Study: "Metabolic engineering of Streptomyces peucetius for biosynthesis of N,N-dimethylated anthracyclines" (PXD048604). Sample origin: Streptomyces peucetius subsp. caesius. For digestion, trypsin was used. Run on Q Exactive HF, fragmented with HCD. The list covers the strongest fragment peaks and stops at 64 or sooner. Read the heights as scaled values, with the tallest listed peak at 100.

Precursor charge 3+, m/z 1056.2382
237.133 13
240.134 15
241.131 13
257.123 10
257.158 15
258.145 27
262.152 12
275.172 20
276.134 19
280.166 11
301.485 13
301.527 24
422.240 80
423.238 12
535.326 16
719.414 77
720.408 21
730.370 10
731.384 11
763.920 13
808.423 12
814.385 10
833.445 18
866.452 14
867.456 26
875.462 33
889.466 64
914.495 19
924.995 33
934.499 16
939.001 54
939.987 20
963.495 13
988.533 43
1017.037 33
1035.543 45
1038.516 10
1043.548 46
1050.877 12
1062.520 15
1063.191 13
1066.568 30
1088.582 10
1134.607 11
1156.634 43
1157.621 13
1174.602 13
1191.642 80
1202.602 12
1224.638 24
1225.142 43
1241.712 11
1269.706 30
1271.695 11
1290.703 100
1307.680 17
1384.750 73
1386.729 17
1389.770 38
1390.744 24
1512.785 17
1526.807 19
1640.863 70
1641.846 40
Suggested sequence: TRITSGNLAELIDQQHVVGVTTNPSIFQK
Estimated confidence: 99%
Next best: -
Formula: C138H228N40O45 | Calculated mass: 3165.6782 Da | Cleavages seen: 20 of 28 | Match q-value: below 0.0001 | Source protein: Transaldolase (tal, A0ABY6I3E7) | Position in protein: 23-51 | Neutral mass: 3165.693 Da | Order not shown by the fragments: T1-S5, G6-N7, L8-A9, P24-S25, Q28-K29
Assignments:
int. HV 237.133
b2-NH3 241.131
int. QQ 257.123
y2-H2O 257.158
y2-NH3 258.145
y2 275.172
int. FQ 276.134
b5²⁺ 280.166
y3 422.240
y4 535.326
y6 719.414
b7 730.370
y14²⁺ 763.920
y7 833.445
b16²⁺ 889.466
b9 914.495
y8 934.499
b17²⁺ 939.001
b18²⁺ 988.533
b19²⁺ 1017.037
y9 1035.543
b10 1043.548
b20²⁺ 1066.568
y10 1134.607
b11 1156.634
y11-NH3 1174.602
y11 1191.642
b23²⁺ 1224.638
b23²⁺ iso1 1225.142
b12 1269.706
y12 1290.703
b25-H2O²⁺ 1307.680
b13 1384.750
y13 1389.770
b14 1512.785
y14 1526.807
b15 1640.863